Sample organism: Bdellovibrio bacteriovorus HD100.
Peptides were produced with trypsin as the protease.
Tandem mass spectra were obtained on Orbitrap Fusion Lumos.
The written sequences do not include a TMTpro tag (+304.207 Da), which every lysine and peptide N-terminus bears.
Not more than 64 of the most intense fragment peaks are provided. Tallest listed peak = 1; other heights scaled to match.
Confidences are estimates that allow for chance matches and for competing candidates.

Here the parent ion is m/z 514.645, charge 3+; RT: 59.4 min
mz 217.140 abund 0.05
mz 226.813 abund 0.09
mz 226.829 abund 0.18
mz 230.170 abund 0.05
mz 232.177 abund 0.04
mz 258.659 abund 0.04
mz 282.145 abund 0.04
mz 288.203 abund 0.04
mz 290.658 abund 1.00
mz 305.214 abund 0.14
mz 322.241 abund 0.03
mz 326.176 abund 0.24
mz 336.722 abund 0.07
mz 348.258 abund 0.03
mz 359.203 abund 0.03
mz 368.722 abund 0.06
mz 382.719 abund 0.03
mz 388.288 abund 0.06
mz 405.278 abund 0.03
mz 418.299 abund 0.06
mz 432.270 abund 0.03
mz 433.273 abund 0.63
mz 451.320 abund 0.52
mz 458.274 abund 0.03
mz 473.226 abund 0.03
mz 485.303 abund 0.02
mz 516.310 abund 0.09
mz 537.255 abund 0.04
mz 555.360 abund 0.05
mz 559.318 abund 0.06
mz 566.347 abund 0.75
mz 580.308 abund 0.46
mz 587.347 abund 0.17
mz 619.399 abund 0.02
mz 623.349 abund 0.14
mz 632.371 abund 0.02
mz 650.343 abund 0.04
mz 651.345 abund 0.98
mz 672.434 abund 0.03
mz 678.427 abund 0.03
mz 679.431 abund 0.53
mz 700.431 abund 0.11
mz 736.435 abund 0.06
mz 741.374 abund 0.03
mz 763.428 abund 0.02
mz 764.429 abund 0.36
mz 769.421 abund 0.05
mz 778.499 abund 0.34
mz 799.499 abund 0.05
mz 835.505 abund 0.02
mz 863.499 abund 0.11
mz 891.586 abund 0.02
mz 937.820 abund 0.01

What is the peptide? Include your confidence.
{"QM(+15.99)AIVLDK": "confident, 99%"}

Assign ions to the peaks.
305.21 cleaved tag, 405.28 a1, 433.27 b1, 451.32 y1, 516.31 b2-CH4SO, 566.35 y2, 580.31 b2, 587.35 b3-CH4SO, 623.35 a3, 651.35 b3, 679.43 y3, 700.43 b4-CH4SO, 736.44 a4, 764.43 b4, 778.50 y4, 799.50 b5-CH4SO, 835.51 a5, 863.50 b5, 891.59 y5

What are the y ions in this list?
y1, y2, y3, y4 and y5.

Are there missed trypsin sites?
Zero missed sites.

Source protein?
Protein translocase subunit SecD (secD, Q6MKZ2), residues 326 to 333.